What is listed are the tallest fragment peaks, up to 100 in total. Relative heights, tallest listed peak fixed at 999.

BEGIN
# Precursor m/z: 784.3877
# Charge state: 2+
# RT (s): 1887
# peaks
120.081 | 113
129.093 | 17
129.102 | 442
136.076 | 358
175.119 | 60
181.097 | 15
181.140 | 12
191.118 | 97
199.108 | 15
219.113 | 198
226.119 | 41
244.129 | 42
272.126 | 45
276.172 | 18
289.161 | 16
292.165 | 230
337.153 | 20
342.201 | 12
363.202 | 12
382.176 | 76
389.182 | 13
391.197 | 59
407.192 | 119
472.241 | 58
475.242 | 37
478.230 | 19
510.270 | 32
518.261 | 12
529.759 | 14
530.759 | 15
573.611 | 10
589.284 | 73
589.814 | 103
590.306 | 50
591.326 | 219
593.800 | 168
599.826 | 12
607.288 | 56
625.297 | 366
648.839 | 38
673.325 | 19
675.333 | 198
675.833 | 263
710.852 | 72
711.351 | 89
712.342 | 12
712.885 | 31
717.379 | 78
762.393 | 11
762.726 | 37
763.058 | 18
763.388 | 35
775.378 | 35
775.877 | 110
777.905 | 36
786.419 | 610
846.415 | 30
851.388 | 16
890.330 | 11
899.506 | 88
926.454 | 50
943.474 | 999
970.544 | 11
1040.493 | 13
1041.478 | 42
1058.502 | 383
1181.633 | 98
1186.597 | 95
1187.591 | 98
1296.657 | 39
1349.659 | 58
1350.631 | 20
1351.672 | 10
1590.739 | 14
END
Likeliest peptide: FAYKDPEKNWNR
Chance of being right: 99%
Not ruled out: nothing close
Intensity explained: 68%
Backbone bonds with an ion: 11 of 11
Precursor neutral mass: 1566.761 Da
Order not shown by the fragments: none
Ions assigned: 943.474 is y7, 1058.502 is y8, 625.297 is b5, 136.076 is Imm-Y, 675.833 is y10++ M+1, 292.165 is int YK, 219.113 is b2, 675.333 is y10++, 593.800 is y9++, 407.192 is int YKD, 120.081 is Imm-F, 775.877 is parent-NH3++, 1187.591 is y9 M+1, 191.118 is a2, 1186.597 is y9, 711.351 is y11++ M+1, 717.379 is y5, 382.176 is b3, 589.284 is y4, 710.852 is y11++, 175.119 is y1, 1349.659 is y10, 472.241 is y7++, 607.288 is b5-H2O, 926.454 is y7-NH3, 1041.478 is y8-NH3, 244.129 is int KD, 475.242 is y3, 775.378 is parent-H2O++, 510.270 is b4, 846.415 is y6, 478.230 is int AYKD, 851.388 is b7, 289.161 is y2, 529.759 is y8++, 1040.493 is y8-H2O, 363.202 is int AYK

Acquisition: The sample material stems from Homo sapiens. Sample details: extract: whole proteome; method: triplex SILAC (light/medium/heavy), basic reversed-phase fractionation, Q Exactive; silac mix: light DMSO, medium lenalidomide 1 uM, heavy lenalidomide 10 uM; fraction: 01. Enzymatic digestion was performed using trypsin. The technique used to fragment the peptides was HCD.